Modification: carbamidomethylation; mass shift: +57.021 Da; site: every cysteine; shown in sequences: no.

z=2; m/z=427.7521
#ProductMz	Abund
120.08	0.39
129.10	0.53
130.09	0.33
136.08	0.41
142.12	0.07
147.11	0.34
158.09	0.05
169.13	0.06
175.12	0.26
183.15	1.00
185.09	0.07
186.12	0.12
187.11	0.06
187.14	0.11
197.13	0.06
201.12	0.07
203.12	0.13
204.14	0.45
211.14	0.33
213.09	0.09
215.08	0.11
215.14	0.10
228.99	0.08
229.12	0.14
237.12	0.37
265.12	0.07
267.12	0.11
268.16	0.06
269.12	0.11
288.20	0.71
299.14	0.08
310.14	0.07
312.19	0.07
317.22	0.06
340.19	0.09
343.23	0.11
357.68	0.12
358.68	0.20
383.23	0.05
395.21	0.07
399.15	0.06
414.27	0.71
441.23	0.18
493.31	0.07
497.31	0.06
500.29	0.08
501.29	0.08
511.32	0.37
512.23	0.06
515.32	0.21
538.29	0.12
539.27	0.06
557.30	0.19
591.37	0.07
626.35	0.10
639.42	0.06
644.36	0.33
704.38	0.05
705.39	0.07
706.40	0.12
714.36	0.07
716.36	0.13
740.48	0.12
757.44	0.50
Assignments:
a2 183.15
y4 414.27
y1-H2O 129.10
y7 757.44
y2 204.14
y1 147.11
y6 644.36
y1-NH3 130.09
b2 211.14
y5 515.32
b4 441.23
y2-H2O 186.12
b5 538.29
y6-H2O 626.35
b3 340.19
a3 312.19
y2-NH3 187.11
y5-H2O 497.31
y3 317.22
int PIG 268.16
Candidate sequences:
  PLETPIGK (very strong)
Elemental formula: C39H67N9O12 | Monoisotopic mass: 853.4909 Da | Bond coverage: 7 of 7 | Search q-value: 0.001 | Cleavage: one end was not made by the enzyme | Order taken from the database: none

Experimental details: Experimental condition: organism: Metallosphaera javensis; material: whole cells; treatment: none (host monoculture). Digest: trypsin. Run on Orbitrap Exploris 480, fragmented with HCD.